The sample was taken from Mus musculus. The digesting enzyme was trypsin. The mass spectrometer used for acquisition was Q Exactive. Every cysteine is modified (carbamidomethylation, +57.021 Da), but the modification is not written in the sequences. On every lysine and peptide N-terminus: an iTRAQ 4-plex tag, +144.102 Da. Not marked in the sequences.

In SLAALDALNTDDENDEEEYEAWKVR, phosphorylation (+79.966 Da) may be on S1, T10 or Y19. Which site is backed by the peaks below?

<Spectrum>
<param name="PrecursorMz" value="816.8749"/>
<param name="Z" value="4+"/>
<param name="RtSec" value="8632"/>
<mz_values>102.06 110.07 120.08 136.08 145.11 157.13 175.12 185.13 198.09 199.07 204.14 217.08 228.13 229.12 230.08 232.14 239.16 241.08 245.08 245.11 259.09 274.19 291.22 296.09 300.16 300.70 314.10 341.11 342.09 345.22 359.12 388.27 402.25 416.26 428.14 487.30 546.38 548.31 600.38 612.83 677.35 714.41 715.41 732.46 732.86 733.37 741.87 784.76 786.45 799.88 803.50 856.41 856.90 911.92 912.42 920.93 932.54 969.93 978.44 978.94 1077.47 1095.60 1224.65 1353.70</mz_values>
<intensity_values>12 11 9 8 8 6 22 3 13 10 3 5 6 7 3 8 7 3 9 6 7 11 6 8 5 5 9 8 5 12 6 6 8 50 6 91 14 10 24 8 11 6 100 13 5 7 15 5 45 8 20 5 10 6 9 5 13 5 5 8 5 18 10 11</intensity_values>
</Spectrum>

The fragment evidence, b3 at 416.26, b4 at 487.30 and b6 at 715.41, agrees with T10 but not with S1. On the basis of y9 2+ at 677.35, y10 2+ at 741.87 and y7 at 1095.60, the site that fits is T10, not Y19. Modified at T10: SLAALDALNT(+79.97)DDENDEEEYEAWKVR.

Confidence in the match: confident, 99%
Peak identities: 175.12 (y1), 274.19 (y2), 546.38 (y3), 732.46 (y4), 803.50 (y5), 402.25 (y5 2+), 932.54 (y6), 1095.60 (y7), 548.31 (y7 2+), 1224.65 (y8), 612.83 (y8 2+), 1353.70 (y9), 677.35 (y9 2+), 741.87 (y10 2+), 856.41 (y12 2+), 920.93 (y13 2+), 978.44 (y14 2+), 232.14 (b1), 345.22 (b2), 416.26 (b3), 487.30 (b4), 600.38 (b5), 715.41 (b6), 786.45 (b7), 732.86 (y10-H2O 2+), 911.92 (y13-H2O 2+), 969.93 (y14-NH3 2+), 1077.47 (y16-H3PO4 2+), 204.14 (a1), 388.27 (a3), 157.13 (LA-CO internal), 185.13 (LA internal), 217.08 (DE-CO internal), 228.13 (LN internal), 229.12 (LD internal), 230.08 (ND internal), 241.08 (EE-H2O internal), 245.08 (DE internal), 259.09 (EE internal), 300.16 (ALD internal), 341.11 (DEN-H2O internal), 359.12 (DEN internal), 102.06 (Imm-E), 136.08 (Imm-Y), 145.11 (intact tag), 733.37 (y10-H2O 2+ M+1), 856.90 (y12 2+ M+1), 912.42 (y13-H2O 2+ M+1), 978.94 (y14 2+ M+1)